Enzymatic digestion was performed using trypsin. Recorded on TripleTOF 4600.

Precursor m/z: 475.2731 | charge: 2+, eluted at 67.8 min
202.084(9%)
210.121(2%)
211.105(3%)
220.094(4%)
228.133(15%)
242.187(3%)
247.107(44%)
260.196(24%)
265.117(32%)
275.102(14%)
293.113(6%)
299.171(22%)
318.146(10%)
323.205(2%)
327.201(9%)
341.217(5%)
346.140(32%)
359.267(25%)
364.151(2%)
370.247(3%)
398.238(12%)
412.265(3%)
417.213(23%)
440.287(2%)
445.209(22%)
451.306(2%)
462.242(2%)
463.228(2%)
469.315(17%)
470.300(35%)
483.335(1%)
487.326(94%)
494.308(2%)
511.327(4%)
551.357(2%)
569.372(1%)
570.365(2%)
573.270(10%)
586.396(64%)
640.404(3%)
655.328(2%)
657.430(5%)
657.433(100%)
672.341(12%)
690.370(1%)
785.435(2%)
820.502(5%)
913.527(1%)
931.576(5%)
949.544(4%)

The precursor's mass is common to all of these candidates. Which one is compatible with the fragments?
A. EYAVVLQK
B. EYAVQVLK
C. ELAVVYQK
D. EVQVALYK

Answer: B

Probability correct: 0.99
Peak labels:
m/z 487.326: y4
m/z 586.396: y5
m/z 470.300: y4-17
m/z 265.117: a2
m/z 346.140: b3-18
m/z 359.267: y3
m/z 260.196: y2
m/z 299.171: int AVQ
m/z 445.209: b4-18
m/z 469.315: y4-18
m/z 275.102: b2-18
m/z 672.341: b6-18
m/z 398.238: int AVQV
m/z 573.270: b5-18
m/z 327.201: int VQV
m/z 293.113: b2
m/z 820.502: y7
m/z 657.430: y6
m/z 949.544: precursor
m/z 640.404: y6-17
m/z 242.187: y2-18
m/z 440.287: int VQVL
m/z 364.151: b3
m/z 463.228: b4
m/z 569.372: y5-17